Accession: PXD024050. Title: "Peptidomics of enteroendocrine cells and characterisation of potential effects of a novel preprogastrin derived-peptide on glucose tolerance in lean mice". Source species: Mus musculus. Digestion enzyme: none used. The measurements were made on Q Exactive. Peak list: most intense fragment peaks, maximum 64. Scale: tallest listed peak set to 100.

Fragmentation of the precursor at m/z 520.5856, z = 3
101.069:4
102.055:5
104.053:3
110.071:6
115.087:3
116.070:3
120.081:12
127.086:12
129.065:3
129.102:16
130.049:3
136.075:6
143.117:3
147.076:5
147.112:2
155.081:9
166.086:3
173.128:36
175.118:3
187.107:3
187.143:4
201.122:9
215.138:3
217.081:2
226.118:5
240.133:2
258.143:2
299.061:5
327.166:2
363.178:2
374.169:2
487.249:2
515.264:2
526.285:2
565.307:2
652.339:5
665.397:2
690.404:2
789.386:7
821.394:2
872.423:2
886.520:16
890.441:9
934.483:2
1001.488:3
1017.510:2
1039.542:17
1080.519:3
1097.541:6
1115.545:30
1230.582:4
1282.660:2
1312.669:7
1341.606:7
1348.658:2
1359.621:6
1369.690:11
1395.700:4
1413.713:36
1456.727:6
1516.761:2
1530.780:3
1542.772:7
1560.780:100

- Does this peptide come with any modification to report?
  The answer is no.

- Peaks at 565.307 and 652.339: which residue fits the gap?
  Gap 87.032: serine (S), residue mass 87.032.

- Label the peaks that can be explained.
  * 565.31 = y4
* 652.34 = y5 +S
* 890.44 = y7 +TH
* 1115.55 = y9 +PQ
* 1230.58 = y10 +D
* 1359.62 = y11 +E
* 201.12 = b2 +SL
* 872.42 = y7-H2O
* 1097.54 = y9-H2O
* 1341.61 = y11-H2O
* 173.13 = a2
* 327.17 = internal-PQT
* 102.06 = imm. E
* 110.07 = imm. H
* 136.08 = imm. Y

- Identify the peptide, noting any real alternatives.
  SLEDPQTHSNRIY 99%